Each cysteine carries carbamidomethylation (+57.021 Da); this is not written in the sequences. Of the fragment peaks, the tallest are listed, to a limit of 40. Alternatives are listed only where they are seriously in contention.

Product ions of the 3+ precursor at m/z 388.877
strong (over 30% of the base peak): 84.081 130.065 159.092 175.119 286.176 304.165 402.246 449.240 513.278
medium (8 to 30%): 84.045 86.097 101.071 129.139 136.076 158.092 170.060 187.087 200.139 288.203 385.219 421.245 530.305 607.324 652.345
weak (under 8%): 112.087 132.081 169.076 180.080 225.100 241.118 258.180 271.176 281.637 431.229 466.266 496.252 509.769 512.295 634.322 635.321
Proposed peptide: K(me2)EYWQNLR
How sure: probable
Explained intensity: 69%; Bond coverage: 6 of 7; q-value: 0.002; From protein: Betaine--homocysteine S-methyltransferase 1 (Bhmt, O35490); Position in protein: 349-356; Measured neutral mass: 1163.609 Da; Stretches of unproven order: K1-E2
Assigned peaks:
159.092  Imm-W
402.246  y3
175.119  y1
286.176  b2
513.278  y4-NH3
449.240  b3
84.045  Imm-E-H2O
129.139  a1
136.076  Imm-Y
530.305  y4
421.245  a3
288.203  y2
86.097  Imm-L/I
101.071  Imm-Q
385.219  y3-NH3
158.092  y1-NH3
607.324  a4
635.321  b4
431.229  b3-H2O
271.176  y2-NH3
112.087  Imm-R-NH3
258.180  a2
512.295  y4-H2O

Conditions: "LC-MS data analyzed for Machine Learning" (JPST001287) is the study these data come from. Organism of origin: Mus musculus. Proteins were digested with trypsin. What were the spectra measured on? Q Exactive.